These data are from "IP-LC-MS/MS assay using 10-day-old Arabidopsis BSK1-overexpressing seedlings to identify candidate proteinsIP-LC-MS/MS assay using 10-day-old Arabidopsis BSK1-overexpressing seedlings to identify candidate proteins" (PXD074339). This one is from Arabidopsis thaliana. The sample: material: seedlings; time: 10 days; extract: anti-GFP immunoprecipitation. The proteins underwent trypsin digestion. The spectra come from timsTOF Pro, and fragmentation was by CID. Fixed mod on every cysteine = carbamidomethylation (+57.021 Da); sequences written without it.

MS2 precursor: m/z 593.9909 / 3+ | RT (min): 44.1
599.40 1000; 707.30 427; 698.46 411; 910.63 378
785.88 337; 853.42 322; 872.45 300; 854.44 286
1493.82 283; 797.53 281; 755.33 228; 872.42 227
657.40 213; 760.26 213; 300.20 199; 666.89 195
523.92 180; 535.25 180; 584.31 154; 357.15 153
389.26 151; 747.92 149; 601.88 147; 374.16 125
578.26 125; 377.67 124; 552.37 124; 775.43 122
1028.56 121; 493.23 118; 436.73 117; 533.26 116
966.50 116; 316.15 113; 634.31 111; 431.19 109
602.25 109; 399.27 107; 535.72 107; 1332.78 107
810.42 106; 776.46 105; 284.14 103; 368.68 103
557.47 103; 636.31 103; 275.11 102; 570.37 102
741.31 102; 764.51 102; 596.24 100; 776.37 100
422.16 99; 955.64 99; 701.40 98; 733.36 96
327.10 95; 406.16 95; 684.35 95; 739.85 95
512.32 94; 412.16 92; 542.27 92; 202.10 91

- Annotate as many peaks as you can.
  389.26 -> y3, 599.40 -> y5, 300.20 -> y5 2+, 698.46 -> y6, 797.53 -> y7, 399.27 -> y7 2+, 910.63 -> y8, 601.88 -> y10 2+, 747.92 -> y12 2+, 578.26 -> b5, 707.30 -> b6, 422.16 -> int YEE, 535.25 -> int EEYI

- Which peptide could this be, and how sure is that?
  {"EGVYEEYIVVPINKK": "very high, 99%"}

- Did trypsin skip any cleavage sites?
  1 in total, after K14.

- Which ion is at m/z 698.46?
  m/z 698.46 = y6; the last 6 residues (VPINKK), charge 1+.

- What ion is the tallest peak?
  m/z: 599.40 | Ion: y5 | Description: the last 5 residues (PINKK), charge 1+

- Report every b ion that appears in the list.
  b5 and b6.